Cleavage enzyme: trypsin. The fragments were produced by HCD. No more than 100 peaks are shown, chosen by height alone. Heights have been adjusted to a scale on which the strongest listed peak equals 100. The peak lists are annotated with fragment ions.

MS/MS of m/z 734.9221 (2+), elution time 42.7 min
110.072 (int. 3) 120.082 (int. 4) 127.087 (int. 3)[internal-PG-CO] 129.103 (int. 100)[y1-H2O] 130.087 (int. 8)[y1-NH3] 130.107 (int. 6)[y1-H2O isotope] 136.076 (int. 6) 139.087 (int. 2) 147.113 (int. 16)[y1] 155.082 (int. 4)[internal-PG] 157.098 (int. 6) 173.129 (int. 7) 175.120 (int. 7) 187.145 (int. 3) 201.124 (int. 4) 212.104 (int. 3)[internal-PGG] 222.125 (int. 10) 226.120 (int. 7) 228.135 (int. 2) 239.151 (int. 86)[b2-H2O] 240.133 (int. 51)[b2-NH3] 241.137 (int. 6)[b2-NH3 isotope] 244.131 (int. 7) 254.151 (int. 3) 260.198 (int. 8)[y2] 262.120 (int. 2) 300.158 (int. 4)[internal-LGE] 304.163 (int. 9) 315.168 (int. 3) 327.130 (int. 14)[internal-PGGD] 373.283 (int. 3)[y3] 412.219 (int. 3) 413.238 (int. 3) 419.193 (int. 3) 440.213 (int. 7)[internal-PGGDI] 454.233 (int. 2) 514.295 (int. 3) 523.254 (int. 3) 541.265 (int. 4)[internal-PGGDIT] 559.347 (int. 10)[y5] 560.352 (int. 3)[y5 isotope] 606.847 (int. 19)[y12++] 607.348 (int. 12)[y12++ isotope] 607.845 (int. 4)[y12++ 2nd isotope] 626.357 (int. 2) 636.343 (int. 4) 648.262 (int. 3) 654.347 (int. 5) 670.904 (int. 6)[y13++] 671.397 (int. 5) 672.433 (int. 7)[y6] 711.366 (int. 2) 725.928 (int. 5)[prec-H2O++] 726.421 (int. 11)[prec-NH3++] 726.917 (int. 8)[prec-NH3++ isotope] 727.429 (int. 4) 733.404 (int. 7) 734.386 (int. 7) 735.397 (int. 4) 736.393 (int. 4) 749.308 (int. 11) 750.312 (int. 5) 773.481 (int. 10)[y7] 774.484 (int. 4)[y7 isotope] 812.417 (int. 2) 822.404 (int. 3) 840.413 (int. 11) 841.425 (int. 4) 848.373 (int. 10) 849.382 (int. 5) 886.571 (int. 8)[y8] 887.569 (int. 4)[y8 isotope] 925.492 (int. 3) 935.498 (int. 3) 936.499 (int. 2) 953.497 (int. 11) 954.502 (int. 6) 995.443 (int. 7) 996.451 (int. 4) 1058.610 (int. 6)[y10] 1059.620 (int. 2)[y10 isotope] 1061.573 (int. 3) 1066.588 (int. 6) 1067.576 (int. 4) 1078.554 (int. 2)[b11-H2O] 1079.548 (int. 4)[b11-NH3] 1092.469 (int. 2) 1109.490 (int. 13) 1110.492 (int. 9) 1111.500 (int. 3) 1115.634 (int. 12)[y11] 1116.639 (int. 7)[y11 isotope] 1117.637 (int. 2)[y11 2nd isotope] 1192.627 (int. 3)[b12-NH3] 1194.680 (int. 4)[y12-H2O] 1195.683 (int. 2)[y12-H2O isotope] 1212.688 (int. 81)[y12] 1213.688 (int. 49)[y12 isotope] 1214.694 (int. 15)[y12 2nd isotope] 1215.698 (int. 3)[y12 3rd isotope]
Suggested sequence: QKPGGDITLGELLK (99%)
Mods: none | Chemical formula: C65H113N17O21 | Monoisotopic mass: 1467.8297 Da | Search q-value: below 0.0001 | Precursor neutral mass: 1467.830 Da